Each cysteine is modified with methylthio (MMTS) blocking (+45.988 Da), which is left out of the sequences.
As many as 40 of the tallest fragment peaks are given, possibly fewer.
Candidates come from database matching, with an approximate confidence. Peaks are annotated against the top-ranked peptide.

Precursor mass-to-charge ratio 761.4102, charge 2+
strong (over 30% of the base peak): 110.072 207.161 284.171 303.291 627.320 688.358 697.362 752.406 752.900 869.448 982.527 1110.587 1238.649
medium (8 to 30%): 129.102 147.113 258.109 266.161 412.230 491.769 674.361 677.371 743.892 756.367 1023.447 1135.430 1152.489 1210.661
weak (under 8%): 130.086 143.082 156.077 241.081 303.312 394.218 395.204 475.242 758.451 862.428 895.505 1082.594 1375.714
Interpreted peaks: 110.072 is imm. H | 129.102 is y1-H2O | 130.086 is y1-NH3 | 147.113 is y1 | 266.161 is y2-H2O | 284.171 is y2 | 394.218 is y3-H2O | 395.204 is y3-NH3 | 412.230 is y3 | 491.769 is b8 2+ | 627.320 is b5 | 674.361 is y11-H2O 2+ | 688.358 is b11 2+ | 752.406 is prec-H2O 2+ | 752.900 is prec-NH3 2+ | 756.367 is b6 | 869.448 is b7 | 895.505 is y7 | 982.527 is b8 | 1082.594 is a9 | 1110.587 is b9 | 1210.661 is a10 | 1238.649 is b10 | 1375.714 is b11
Suggested sequence: RQNLDEILQQHK
Certainty: 99%
Molecular formula: C64H108N22O21; Calculated mass: 1520.8059 Da; Matched intensity: 67%; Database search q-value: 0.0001; Protein: Nuclear receptor corepressor 2 (Ncor2, Q9WU42); Location: 655-666; Species: Mus musculus; Stretches of unproven order: R1-D5

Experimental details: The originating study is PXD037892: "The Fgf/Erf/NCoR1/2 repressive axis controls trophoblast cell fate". The specimen is from Mus musculus. Experimental condition: strain: TSGFP trophoblast stem cell line; material: trophoblast stem cells; genotype: Tbl1x-3xFlag overexpression; treatment: PD0325901; dose: 3 µM; extract: anti-FLAG co-immunoprecipitation of nuclear extract, on-bead digest; method: Q Exactive HF. The proteins were cleaved with trypsin. Fragmentation type: HCD.